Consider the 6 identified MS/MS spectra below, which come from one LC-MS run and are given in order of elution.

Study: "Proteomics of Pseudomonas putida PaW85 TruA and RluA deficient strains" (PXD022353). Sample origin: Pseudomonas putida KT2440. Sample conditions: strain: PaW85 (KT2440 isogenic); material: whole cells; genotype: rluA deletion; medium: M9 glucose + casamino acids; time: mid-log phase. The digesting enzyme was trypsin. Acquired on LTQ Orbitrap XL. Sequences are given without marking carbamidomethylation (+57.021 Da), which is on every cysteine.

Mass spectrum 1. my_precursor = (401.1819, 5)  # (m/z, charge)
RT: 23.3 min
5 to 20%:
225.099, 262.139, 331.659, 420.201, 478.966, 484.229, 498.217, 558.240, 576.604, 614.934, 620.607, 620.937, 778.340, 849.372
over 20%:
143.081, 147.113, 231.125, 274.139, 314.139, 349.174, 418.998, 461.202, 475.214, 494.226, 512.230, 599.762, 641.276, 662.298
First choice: AADGKHHSPDHAHEYSDK (0.99)
Assignments:
* 143.081 = b2+
* 147.113 = y1+
* 225.099 = internal HS
* 262.139 = y2+
* 349.174 = y3+
* 494.226 = y4-H2O+
* 512.230 = y4+
* 558.240 = internal PDHAH
* 599.762 = y10++
* 620.607 = y16+++
* 620.937 = y16+++ isotope
* 641.276 = y5+
* 778.340 = y6+
* 849.372 = y7+

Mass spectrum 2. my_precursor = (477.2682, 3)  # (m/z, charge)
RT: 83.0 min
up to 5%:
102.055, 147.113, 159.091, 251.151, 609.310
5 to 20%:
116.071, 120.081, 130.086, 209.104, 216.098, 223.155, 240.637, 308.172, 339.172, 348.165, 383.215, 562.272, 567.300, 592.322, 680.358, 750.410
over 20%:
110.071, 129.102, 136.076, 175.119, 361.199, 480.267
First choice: HILVATDLSPHAR (0.99)
Assignments:
* 110.071 = imm. H
* 175.119 = y1+
* 223.155 = a2+
* 240.637 = y4++
* 251.151 = b2+
* 383.215 = y3+
* 480.267 = y4+
* 567.300 = y5+
* 750.410 = b7+

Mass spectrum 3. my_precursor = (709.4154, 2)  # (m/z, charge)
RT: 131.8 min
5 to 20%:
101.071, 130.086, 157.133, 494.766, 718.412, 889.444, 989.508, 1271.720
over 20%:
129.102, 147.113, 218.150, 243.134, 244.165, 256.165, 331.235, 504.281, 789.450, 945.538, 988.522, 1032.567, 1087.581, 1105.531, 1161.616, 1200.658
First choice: SRLQAFEGVVIAK (0.90)
Assignments:
* 101.071 = imm. Q
* 129.102 = y1-H2O+
* 130.086 = y1-NH3+
* 147.113 = y1+
* 218.150 = y2+
* 331.235 = y3+
* 494.766 = b9++
* 889.444 = b8+
* 988.522 = b9+
* 1087.581 = b10+
* 1200.658 = b11+
* 1271.720 = b12+
Probable second peptide in the scan: AAIESGVATLPYPK (2+), giving y2+ 244.165, b3+ 256.165, y4+ 504.281, y6+ 718.412, y7+ 789.450, y9+ 945.538, y10+ 1032.567, y11+ 1161.616

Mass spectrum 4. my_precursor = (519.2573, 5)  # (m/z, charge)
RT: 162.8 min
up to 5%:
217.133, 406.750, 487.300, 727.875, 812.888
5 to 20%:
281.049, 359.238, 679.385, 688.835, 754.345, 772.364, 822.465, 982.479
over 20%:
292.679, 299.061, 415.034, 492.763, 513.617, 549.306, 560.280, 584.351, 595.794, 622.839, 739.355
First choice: VATFHDLSPFTWAHCHTPQIAR (0.85)
Assignments:
* 292.679 = y5++
* 359.238 = y3+
* 487.300 = y4+
* 560.280 = y9++
* 584.351 = y5+
* 595.794 = y10++
* 688.835 = y11++
* 739.355 = y12++
* 812.888 = y13++
* 822.465 = y7+
* 982.479 = y8+

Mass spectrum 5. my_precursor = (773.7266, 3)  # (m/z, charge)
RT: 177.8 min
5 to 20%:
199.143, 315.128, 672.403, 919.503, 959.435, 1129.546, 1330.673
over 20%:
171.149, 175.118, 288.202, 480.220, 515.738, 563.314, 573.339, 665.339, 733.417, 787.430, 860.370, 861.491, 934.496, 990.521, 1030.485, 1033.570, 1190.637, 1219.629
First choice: RQGASACEVAVSLEQGLSTTVR (0.90)
Assignments:
* 175.118 = y1+
* 315.128 = internal EQG
* 480.220 = b9++
* 515.738 = b10++
* 563.314 = y5+
* 665.339 = b13++
* 733.417 = y7+
* 860.370 = b8+
* 861.491 = y8+
* 959.435 = b9+
* 990.521 = y9+
* 1030.485 = b10+
* 1129.546 = b11+
* 1190.637 = y11+

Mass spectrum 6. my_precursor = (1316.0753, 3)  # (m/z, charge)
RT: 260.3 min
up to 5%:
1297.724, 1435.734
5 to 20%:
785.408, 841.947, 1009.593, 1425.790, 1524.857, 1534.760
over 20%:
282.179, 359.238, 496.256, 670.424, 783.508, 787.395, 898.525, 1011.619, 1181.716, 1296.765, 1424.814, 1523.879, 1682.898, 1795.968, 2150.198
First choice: LAPFGATEPGISSVELLLPLAMTLVQDGLLDLPTLLAR as its M+1 isotope (0.85); else LAPFGATEPGISSVELLLPLAMTLVEDGLLDLPTLLAR (0.05)
Assignments for the leading candidate:
* 282.179 = b3+
* 359.238 = y3+
* 670.424 = y6+
* 783.508 = y7+
* 787.395 = b8+
* 898.525 = y8+
* 1011.619 = y9+
* 1181.716 = y11+
* 1296.765 = y12+
* 1424.814 = y13+
* 1523.879 = y14+
* 1682.898 = b17+
* 1795.968 = b18+
* 2150.198 = y20+